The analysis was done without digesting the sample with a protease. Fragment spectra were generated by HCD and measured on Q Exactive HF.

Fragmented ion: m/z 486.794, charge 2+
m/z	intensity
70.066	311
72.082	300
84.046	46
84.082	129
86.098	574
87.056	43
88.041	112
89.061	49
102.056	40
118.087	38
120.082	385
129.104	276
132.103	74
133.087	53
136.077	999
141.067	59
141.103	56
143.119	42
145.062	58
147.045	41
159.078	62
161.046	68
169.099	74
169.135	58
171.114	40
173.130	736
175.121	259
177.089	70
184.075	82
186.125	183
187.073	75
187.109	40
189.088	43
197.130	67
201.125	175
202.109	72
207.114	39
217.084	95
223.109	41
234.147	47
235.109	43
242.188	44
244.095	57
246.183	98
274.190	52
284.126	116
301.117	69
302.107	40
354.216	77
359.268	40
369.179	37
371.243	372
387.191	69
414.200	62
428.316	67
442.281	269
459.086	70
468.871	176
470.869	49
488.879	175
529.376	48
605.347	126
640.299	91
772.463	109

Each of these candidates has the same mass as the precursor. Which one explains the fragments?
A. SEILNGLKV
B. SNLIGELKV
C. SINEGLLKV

C, SINEGLLKV. b and y ions with a match: 4 for A, 3 for B and 6 for C.

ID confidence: 99%
Ion assignments:
* 118.087 = y1 +V
* 246.183 = y2 +K
* 359.268 = y3 +L
* 529.376 = y5 +GL
* 772.463 = y7 +NE
* 201.125 = b2 +SI
* 173.130 = a2
* 301.117 = internal NEG
* 414.200 = internal INEG
* 72.082 = immonium V
* 84.046 = immonium E-H2O
* 84.082 = immonium K-NH3
* 86.098 = immonium L/I
* 87.056 = immonium N
* 102.056 = immonium E